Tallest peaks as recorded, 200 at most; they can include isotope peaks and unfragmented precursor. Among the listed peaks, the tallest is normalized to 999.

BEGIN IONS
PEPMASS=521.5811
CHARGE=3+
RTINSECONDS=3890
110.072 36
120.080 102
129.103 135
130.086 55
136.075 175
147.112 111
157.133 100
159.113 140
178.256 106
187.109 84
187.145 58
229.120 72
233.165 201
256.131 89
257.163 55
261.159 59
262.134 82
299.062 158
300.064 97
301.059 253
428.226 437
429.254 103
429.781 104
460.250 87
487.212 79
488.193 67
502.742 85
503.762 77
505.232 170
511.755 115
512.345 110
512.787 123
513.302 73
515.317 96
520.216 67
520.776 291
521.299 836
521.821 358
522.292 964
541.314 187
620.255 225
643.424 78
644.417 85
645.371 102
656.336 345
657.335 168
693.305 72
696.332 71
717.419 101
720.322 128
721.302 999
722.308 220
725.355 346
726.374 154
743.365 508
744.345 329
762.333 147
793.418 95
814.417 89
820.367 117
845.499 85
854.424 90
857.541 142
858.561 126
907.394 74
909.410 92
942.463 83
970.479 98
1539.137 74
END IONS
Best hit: RDGVLDSVTDQDS(fo)K
Estimated confidence: 0.90
Elemental formula: C62H103N19O28
Monoisotopic mass: 1561.7220 Da
Error: -0.3 ppm
Cleavages seen: 8 of 13
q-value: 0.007
Observed mass: 1561.721 Da
Ions assigned: y1-H2O at 129.103, y1-NH3 at 130.086, y1 at 147.112, internal SV-CO at 159.113, internal SV at 187.109, internal LD at 229.120, b4 at 428.226, y4-H2O at 487.212, y4-NH3 at 488.193, y4 at 505.232, b5 at 541.314, y5 at 620.255, b6 at 656.336, b6 isotope at 657.335, y6 at 721.302, y6 isotope at 722.308, b7-H2O at 725.355, b7 at 743.365, y7 at 820.367, y8 at 907.394

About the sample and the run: Sample conditions: organism: Saccharomyces cerevisiae. Proteins were digested with trypsin. Fragmented using HCD.